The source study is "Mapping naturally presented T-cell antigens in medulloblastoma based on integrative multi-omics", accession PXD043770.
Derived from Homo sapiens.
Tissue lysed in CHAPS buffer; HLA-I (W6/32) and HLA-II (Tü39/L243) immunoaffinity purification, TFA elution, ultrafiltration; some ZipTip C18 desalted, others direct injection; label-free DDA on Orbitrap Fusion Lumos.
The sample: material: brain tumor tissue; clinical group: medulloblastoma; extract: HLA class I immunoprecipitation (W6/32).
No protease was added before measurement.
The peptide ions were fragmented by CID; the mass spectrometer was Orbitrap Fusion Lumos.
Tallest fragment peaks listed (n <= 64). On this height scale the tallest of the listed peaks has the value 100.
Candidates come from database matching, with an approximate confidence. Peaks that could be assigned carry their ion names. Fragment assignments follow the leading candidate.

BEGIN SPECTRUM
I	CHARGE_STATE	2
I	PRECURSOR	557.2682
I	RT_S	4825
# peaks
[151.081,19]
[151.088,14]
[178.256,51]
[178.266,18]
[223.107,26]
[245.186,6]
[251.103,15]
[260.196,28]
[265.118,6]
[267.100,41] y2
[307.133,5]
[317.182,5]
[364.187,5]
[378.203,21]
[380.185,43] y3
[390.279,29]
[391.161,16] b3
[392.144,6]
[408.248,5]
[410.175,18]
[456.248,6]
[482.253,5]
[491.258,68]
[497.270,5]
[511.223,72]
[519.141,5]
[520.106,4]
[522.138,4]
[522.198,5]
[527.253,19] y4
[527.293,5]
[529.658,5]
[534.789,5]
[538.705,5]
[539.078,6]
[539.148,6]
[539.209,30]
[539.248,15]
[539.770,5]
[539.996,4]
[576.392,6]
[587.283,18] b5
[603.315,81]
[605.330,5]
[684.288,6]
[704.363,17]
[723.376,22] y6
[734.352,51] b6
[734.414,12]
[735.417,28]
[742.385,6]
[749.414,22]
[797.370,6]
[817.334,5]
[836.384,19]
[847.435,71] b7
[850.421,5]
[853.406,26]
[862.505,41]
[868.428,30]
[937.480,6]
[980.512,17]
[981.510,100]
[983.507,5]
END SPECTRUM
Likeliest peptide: NEFPVFITM(ox) (prob. 99%)
Modifications: oxidation on M9
Molecular formula: C52H76N10O15S
Calculated monoisotopic mass: 1112.5212 Da
Precursor mass error: +0.6 ppm
Share of listed intensity explained: 22%
Source protein: Contactin-1 (CNTN1, Q12860)
Residues: 175-183
Taxon: Homo sapiens
Neutral mass: 1112.522 Da
Looks chimeric with: TYLPQTYII [z=2] - 245.186 -> y2, 265.118 -> b2, 378.203 -> b3, 408.248 -> y3, 603.315 -> b5, 704.363 -> b6, 734.414 -> y6, 980.512 -> b8